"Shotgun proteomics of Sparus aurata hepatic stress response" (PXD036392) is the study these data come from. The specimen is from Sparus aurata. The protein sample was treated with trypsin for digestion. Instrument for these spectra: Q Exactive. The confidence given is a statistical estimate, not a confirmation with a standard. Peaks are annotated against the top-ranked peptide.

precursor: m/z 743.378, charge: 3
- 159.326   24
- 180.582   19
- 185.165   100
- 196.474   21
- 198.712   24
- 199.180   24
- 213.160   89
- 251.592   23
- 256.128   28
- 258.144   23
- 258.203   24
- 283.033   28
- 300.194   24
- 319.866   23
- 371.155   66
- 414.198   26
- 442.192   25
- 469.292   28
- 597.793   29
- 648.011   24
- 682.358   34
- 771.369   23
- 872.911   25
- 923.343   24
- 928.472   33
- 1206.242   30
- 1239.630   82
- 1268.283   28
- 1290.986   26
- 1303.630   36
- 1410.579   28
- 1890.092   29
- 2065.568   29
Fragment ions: a_2 at 185.165; b_2 at 213.160; int(SAP) at 256.128; y_2-NH3 at 258.144; int(PSAD) at 371.155; int(PSADA) at 442.192; y_6 at 682.358; y_16 2+ at 872.911; y_8 at 928.472; y_11-CH4SO at 1239.630; y_11 at 1303.630
Shortlist:
#1 VIISAPSADAPMFVM(ox)GVNHQK (prob. 0.85)
#2 other (prob. 0.15)
Mods: oxidation on M15
Explained intensity: 49%
Bonds covered: 5 of 20
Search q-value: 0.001
Organism: Sparus aurata
Precursor neutral mass: 2227.112 Da